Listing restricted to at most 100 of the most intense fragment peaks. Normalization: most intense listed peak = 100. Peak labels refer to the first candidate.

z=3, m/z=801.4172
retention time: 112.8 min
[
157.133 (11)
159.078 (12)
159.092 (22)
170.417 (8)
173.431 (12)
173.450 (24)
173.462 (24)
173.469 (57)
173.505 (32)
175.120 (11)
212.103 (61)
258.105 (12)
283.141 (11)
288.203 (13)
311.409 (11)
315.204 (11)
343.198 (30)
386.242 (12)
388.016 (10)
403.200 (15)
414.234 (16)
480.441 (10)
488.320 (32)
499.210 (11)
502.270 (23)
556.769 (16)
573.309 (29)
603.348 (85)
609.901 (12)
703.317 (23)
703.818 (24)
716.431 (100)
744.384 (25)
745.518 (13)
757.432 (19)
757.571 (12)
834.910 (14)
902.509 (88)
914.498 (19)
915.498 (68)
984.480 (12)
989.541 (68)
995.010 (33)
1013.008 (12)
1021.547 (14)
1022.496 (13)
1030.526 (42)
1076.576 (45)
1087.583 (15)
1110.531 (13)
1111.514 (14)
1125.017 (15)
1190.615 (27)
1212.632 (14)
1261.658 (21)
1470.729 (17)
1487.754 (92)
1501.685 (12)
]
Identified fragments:
b2 159.08
Imm-W 159.09
y1 175.12
b3-H2O 212.10
y2 288.20
a4 315.20
b4 343.20
a5 386.24
int(C[Carboxymethyl]LK) 403.20
b5 414.23
y4 488.32
int(C[Carboxymethyl]LKV) 502.27
y5 603.35
y6 716.43
y13²⁺ 744.38
b16-H2O²⁺ 834.91
y7 902.51
y16²⁺ 914.50
b9 915.50
y8 989.54
y17²⁺ 995.01
y18²⁺ 1030.53
y9 1076.58
y10 1190.62
b12 1212.63
y11 1261.66
y13-NH3 1470.73
y13 1487.75
Likeliest peptide: ASALAC[Carboxymethyl]LKVPEANSSWLDTVIR, firm
PTMs: carboxymethylation on C6 | Elemental formula: C105H172N28O34S | Precursor mass error: -0.6 ppm | Intensity explained: 67% | Backbone bonds with an ion: 15 of 21 | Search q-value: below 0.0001 | Precursor neutral mass: 2401.230 Da | Stretches of unproven order: A1-S2, A3-L4, L7-V9, P10-E11, T19-V20

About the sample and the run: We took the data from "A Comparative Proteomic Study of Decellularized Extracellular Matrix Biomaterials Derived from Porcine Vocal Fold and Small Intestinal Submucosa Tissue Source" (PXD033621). Sample origin: Sus scrofa. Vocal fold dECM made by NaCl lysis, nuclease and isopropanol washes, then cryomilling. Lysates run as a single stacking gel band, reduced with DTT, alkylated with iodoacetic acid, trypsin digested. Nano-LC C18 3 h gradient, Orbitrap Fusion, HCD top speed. The protease here was trypsin. The spectra were recorded on Orbitrap Fusion.